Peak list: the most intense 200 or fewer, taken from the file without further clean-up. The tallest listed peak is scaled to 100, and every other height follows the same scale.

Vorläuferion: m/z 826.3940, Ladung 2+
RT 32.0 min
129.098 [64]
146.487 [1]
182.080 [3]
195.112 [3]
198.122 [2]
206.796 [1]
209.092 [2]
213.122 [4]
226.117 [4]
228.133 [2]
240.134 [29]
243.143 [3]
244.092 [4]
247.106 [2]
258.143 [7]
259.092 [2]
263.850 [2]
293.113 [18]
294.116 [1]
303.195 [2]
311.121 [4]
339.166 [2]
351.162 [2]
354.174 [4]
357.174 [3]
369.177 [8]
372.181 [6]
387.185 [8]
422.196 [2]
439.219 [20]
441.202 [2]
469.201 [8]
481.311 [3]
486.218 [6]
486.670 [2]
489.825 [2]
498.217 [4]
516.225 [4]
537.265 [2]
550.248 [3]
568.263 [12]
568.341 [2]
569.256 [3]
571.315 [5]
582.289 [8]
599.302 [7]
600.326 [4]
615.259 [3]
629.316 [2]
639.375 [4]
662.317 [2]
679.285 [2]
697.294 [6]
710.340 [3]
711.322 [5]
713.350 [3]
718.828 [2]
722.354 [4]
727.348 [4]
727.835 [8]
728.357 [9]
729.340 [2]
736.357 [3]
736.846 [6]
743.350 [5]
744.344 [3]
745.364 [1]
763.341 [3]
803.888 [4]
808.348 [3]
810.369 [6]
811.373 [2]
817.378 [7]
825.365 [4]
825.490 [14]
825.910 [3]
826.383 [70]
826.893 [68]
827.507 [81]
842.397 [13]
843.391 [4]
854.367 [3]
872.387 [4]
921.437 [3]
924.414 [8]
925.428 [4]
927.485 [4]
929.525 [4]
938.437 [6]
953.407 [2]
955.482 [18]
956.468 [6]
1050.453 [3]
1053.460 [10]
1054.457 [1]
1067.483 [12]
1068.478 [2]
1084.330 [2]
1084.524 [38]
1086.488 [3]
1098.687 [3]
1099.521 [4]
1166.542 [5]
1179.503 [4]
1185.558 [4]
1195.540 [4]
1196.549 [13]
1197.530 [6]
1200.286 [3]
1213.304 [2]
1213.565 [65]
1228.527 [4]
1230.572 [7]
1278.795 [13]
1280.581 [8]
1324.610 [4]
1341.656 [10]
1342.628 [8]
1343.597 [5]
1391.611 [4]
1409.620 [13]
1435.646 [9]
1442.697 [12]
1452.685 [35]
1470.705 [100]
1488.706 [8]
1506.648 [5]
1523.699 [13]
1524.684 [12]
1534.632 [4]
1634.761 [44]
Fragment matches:
* 182.08 = y1 +Y
* 311.12 = y2 +E
* 439.22 = y3 +K
* 568.26 = y4 +E
* 697.29 = y5 +E
* 810.37 = y6 +L
* 924.41 = y7 +N
* 1053.46 = y8 +E
* 1166.54 = y9 +L
* 1280.58 = y10 +N
* 1409.62 = y11 +E
* 1523.70 = y12 +N
* 243.14 = b2 +KN
* 372.18 = b3 +E
* 486.22 = b4 +N
* 599.30 = b5 +L
* 728.36 = b6 +E
* 842.40 = b7 +N
* 955.48 = b8 +L
* 1084.52 = b9 +E
* 1213.57 = b10 +E
* 1341.66 = b11 +K
* 1470.71 = b12 +E
* 293.11 = y2-H2O
* 422.20 = y3-NH3
* 550.25 = y4-H2O
* 679.29 = y5-H2O
* 1391.61 = y11-H2O
* 1506.65 = y12-NH3
* 226.12 = b2-NH3
* 354.17 = b3-H2O
* 469.20 = b4-NH3
* 582.29 = b5-NH3
* 710.34 = b6-H2O
* 711.32 = b6-NH3
* 938.44 = b8-NH3
* 1067.48 = b9-NH3
* 1195.54 = b10-H2O
* 1196.55 = b10-NH3
* 1324.61 = b11-NH3
* 662.32 = b11-H2O^2
* 1452.69 = b12-H2O
* 727.35 = b12-NH3^2
* 571.32 = a5
* 927.49 = a8
* 1442.70 = a12
* 817.38 = precursor-H2O^2
* 228.13 = internal NL
* 240.13 = internal EK-H2O
* 244.09 = internal NE
* 258.14 = internal EK
* 259.09 = internal EE
* 339.17 = internal ENL-H2O
* 357.17 = internal ENL
* 369.18 = internal EEK-H2O
* 387.19 = internal EEK
* 516.23 = internal EEKE
* 294.12 = y2-H2O+i
* 811.37 = y6+i
* 1054.46 = y8+i
* 1068.48 = b9-NH3+i
Peptide call: KNENLENLEEKEY
Assignment confidence: 0.99
Modifications: none
Chemical formula: C70H110N18O28
Theoretical neutral mass: 1650.7737 Da
Error: -0.1 ppm
Explained intensity: 52%
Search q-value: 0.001
Organism: Homo sapiens
Order not fixed by the main ion series: none

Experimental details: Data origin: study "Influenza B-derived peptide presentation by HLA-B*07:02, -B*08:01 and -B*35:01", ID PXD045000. The sample was obtained from Homo sapiens. Conditions of this sample: strain: C1R.B*07:02; material: B-lymphoblastoid cells; genotype: transfected with HLA-B*07:02; treatment: uninfected; extract: HLA class I peptides immunopurified with W6/32 antibody; fraction: pool 3. Protease: none. Mass spectrometer: Q Exactive.